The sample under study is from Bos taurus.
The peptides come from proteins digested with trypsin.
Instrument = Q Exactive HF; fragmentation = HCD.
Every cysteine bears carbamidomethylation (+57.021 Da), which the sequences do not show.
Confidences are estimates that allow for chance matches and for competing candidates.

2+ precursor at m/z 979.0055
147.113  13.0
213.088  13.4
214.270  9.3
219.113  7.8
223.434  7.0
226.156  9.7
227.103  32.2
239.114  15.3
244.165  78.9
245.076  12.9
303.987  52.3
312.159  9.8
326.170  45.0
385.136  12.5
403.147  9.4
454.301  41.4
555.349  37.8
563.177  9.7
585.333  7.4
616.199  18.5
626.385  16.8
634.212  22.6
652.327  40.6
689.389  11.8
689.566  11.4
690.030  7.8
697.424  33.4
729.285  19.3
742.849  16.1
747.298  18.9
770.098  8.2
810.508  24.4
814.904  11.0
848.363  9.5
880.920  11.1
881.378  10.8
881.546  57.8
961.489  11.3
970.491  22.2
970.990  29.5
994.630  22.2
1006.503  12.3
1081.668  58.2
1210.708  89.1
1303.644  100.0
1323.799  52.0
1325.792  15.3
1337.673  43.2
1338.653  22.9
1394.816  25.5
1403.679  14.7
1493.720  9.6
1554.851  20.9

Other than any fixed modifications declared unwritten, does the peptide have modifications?
Negative.

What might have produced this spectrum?
GTDECAIESIALAATPIPK (0.99)

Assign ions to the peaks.
147.113 -> y1 | 244.165 -> y2 | 454.301 -> y4 | 555.349 -> y5 | 626.385 -> y6 | 697.424 -> y7 | 810.508 -> y8 | 881.546 -> y9 | 994.630 -> y10 | 1081.668 -> y11 | 1210.708 -> y12 | 1323.799 -> y13 | 1394.816 -> y14 | 1554.851 -> y15 | 403.147 -> b4 | 563.177 -> b5 | 634.212 -> b6 | 747.298 -> b7 | 226.156 -> y2-H2O | 385.136 -> b4-H2O | 616.199 -> b6-H2O | 729.285 -> b7-H2O | 970.491 -> precursor-NH3 2+ | 245.076 -> int(DE) | 970.990 -> precursor-NH3 2+ 13C